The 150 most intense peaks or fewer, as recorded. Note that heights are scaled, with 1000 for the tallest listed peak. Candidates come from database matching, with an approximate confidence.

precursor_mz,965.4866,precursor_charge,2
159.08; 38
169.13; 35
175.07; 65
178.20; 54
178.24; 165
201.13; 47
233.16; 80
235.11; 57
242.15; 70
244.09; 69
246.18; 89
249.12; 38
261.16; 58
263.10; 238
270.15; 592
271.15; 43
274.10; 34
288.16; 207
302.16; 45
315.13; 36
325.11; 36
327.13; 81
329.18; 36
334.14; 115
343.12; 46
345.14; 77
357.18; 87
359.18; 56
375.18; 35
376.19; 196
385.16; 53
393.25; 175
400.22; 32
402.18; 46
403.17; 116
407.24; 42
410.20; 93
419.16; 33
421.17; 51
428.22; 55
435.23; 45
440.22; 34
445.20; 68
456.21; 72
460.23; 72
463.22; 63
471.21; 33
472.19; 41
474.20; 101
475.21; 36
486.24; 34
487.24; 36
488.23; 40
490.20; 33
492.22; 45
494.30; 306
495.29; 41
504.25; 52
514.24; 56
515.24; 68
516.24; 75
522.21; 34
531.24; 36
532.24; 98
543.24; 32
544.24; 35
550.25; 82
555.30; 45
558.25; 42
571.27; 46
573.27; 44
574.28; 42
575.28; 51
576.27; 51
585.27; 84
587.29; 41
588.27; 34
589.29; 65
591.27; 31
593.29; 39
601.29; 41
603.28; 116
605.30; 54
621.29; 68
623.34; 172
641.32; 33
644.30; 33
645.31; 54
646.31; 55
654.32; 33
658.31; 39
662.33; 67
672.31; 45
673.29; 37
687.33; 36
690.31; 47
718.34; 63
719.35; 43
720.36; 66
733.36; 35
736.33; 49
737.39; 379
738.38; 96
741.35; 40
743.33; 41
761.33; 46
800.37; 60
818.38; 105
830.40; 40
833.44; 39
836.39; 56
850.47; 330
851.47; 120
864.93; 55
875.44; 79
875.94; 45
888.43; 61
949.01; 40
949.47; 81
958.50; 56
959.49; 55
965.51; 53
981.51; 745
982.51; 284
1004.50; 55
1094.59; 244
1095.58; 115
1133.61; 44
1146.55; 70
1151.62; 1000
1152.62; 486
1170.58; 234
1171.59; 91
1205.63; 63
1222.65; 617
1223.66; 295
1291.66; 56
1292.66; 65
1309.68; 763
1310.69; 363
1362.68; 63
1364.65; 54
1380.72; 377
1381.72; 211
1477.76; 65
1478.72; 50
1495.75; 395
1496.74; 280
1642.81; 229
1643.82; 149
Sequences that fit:
* SSIFDASAGIMLNETFVK - 0.99
Modified residues: none | Mass error: +1.7 ppm | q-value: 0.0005 | Source protein: Uncharacterized protein (I4F81_010536, A0ACC3CDJ6) | Precursor neutral mass: 1928.959 Da | Residues whose order the peaks leave open: V17-K18
Fragment matches: y2 at 246.18 | y3 at 393.25 | y4 at 494.30 | y5 at 623.34 | y6 at 737.39 | y7 at 850.47 | y8 at 981.51 | y9 at 1094.59 | y10 at 1151.62 | y11 at 1222.65 | y12 at 1309.68 | y13 at 1380.72 | y14 at 1495.75 | y15 at 1642.81 | b2 at 175.07 | b3 at 288.16 | b4 at 435.23 | b5 at 550.25 | b6 at 621.29 | b9 at 836.39 | b10 at 949.47 | y6-NH3 at 720.36 | y7-NH3 at 833.44 | y10-H2O at 1133.61 | y11-NH3 at 1205.63 | y12-NH3 at 1292.66 | y14-H2O at 1477.76 | y14-NH3 at 1478.72 | b3-H2O at 270.15 | b5-H2O at 532.24 | b6-H2O at 603.28 | b7-H2O at 690.31 | a6 at 593.29 | int. AS at 159.08 | int. SI at 201.13 | int. FD-CO at 235.11 | int. AGI at 242.15 | int. NE at 244.09 | int. FD at 263.10 | int. DAS at 274.10 | int. NET-H2O at 327.13 | int. SAGI at 329.18 | int. FDA at 334.14 | int. NET at 345.14 | int. LNE at 357.18 | int. MLN at 359.18 | int. IFD at 376.19 | int. SIFD at 463.22 | b3-H2O iso1 at 271.15 | y6 iso1 at 738.38 | y7 iso1 at 851.47 | y8 iso1 at 982.51 | y10 iso1 at 1152.62 | y11 iso1 at 1223.66 | y12 iso1 at 1310.69 | y13 iso1 at 1381.72 | y14 iso1 at 1496.74 | y15 iso1 at 1643.82

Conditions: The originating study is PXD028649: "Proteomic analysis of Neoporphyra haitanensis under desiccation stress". The sample analysed here came from Pyropia haitanensis. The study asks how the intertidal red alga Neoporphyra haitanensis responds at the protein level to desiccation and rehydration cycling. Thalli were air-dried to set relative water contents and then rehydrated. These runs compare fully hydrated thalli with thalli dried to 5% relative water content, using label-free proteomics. The sample: material: thalli; treatment: desiccation to 5% relative water content. The digesting enzyme was trypsin. Measured on Orbitrap Fusion Lumos (HCD).